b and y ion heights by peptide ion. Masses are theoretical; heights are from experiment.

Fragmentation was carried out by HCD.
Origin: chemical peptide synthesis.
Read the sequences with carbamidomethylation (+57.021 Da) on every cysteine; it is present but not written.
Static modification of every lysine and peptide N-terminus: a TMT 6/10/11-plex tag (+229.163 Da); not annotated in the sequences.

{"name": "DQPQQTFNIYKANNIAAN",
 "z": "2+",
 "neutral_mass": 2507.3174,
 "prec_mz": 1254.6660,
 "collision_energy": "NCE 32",
 "mzs": [133.0608,204.0979,275.1350,345.1971,388.2191,473.2557,502.2620,570.3085,616.3049,687.3420,698.3671,826.4257,911.4986,927.4733,947.0172,1004.0386,1018.5417,1044.6000,1061.0601,1074.5417,1082.5710,1117.6022,1153.1207,1188.6393,1207.6632,1301.6687,1320.7473,1434.7903,1464.7321,1581.8586],
 "intensities": [1,1,2,79,2,100,1,7,1,2,20,24,45,16,28,27,5,13,73,10,1,61,57,56,13,11,3,2,4,1],
 "annotation": ["y1","y2","y3","b1","y4","b2","y5","b3","y6","y7","b4","b5","b11 2+","b6","b12 2+","b13 2+","y16 2+","y8","b14 2+","b7","y17 2+","b15 2+","b16 2+","b17 2+","y9","b9","y10","y11","b10","y12"]}

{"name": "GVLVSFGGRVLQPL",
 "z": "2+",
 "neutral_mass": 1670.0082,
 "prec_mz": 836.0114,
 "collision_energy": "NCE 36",
 "mzs": [132.1019,229.1547,287.1917,357.2133,386.2601,499.3441,551.8322,598.4125,601.3664,657.9084,685.4446,721.9377,725.4669,770.4641,782.4883,832.5130,839.5098,889.5345,946.5559,986.5782,1073.6102,1172.6786,1285.7627,1314.8096,1384.8311,1442.8680],
 "intensities": [9,83,55,5,95,100,38,61,13,24,41,86,7,28,6,23,25,7,7,23,56,31,40,7,10,23],
 "annotation": ["y1","y2","b1","y3","b2","b3","b9 2+","b4","b10 2+","b11 2+","b5","b12 2+","y6","b13 2+","y7","b6","y8","b7","b8","y9","y10","y11","y12","b11","y13","b12"]}

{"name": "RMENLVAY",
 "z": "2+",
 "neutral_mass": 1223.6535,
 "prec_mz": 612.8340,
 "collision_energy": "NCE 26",
 "mzs": [182.0812,253.1183,352.1867,380.7023,386.2713,437.2443,486.7785,522.2971,646.3544,760.3973,873.4814,972.5498,1043.5869],
 "intensities": [12,17,1,6,1,31,100,97,2,2,12,20,7],
 "annotation": ["y1","y2","y3","b4 2+","b1","b5 2+","b6 2+","b7 2+","b3","b4","b5","b6","b7"]}

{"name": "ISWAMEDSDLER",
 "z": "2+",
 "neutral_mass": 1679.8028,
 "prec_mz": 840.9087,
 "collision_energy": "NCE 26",
 "mzs": [175.1190,304.1616,343.2543,417.2456,430.2863,532.2725,616.3656,619.3046,687.4027,734.3315,818.4432,863.3741,947.4858,994.4146,1062.5127,1065.4517,1149.5448,1251.5310,1264.5718,1338.5631,1377.6558,1506.6984],
 "intensities": [50,3,67,86,28,4,22,100,27,18,33,9,20,16,75,22,5,18,63,65,9,26],
 "annotation": ["y1","y2","b1","y3","b2","y4","b3","y5","b4","y6","b5","y7","b6","y8","b7","y9","b8","y10","b9","y11","b10","b11"]}

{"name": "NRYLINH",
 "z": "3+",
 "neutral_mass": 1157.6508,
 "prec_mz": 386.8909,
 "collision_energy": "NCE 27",
 "mzs": [156.0768,250.6608,270.1197,332.1924,344.2131,383.2037,388.7345,445.2765,496.2878,502.2979,659.3511,776.4617,889.5457],
 "intensities": [43,8,5,3,1,4,12,17,3,100,1,2,2],
 "annotation": ["y1","b2 2+","y2","b3 2+","b1","y3","b4 2+","b5 2+","y4","b6 2+","y5","b4","b5"]}

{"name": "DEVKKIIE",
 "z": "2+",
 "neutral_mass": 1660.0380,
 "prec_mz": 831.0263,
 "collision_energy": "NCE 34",
 "mzs": [148.0604,345.1971,465.7867,474.2397,544.8758,573.3082,594.4100,644.4156,658.9313,700.9576,731.4865,757.4997,930.5660,1088.7444,1187.8127],
 "intensities": [5,71,6,36,4,21,23,98,60,100,22,63,27,14,5],
 "annotation": ["y1","b1","b4 2+","b2","y5 2+","b3","y6 2+","b5 2+","y7 2+","b6 2+","y4","b7 2+","b4","y5","y6"]}